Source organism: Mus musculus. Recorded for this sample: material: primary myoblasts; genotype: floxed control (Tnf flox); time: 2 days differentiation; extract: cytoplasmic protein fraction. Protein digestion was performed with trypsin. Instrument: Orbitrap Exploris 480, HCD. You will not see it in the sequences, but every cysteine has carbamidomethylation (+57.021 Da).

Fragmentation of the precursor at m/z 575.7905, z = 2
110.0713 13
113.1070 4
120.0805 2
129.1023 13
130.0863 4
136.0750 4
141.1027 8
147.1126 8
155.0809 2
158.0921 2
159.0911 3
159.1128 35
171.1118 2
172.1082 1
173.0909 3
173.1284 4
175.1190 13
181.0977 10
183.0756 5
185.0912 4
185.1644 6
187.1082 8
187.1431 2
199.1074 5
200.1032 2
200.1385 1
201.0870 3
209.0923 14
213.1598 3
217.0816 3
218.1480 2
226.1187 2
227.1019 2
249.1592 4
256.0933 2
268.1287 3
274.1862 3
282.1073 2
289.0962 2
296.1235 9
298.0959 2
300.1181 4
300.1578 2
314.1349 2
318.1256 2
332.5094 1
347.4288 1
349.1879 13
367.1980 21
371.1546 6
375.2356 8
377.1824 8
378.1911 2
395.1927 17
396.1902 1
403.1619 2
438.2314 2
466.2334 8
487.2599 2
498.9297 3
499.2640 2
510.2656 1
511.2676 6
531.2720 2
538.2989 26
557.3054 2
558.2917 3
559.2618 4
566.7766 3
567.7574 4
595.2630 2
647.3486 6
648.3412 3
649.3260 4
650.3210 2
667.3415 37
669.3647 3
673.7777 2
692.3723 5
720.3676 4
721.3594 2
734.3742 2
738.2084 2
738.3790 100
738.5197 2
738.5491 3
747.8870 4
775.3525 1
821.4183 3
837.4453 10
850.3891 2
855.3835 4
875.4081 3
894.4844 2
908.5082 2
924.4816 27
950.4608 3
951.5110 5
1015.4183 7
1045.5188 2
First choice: EPSVAEYTVR
Confidence: 99%
Elemental formula: C50H79N13O18; Monoisotopic mass: 1149.5666 Da; Share of listed intensity explained: 58%; Bond coverage: 9 of 9; Species: Mus musculus; Termini: one end was not made by the enzyme
Fragment assignments: y6+ at 738.38 | y5+ at 667.34 | int(SV-CO) at 159.11 | y8+ at 924.48 | y4+ at 538.30 | b4-H2O+ at 395.19 | b2-H2O+ at 209.09 | y1+ at 175.12 | y7+ at 837.45 | b3-H2O+ at 296.12 | y3+ at 375.24 | int(SV) at 187.11 | b5-H2O+ at 466.23 | y9++ at 511.27 | a2+ at 199.11 | int(AE-H2O) at 183.08 | y6-H2O+ at 720.37 | Imm-Y at 136.08 | y5-H2O+ at 649.33 | int(PS) at 185.09 | y2+ at 274.19 | int(AE-CO) at 173.09 | int(AE) at 201.09 | y1-NH3+ at 158.09 | int(VA) at 171.11 | y5-NH3+ at 650.32 | b2+ at 227.10 | b3+ at 314.13 | int(VAE) at 300.16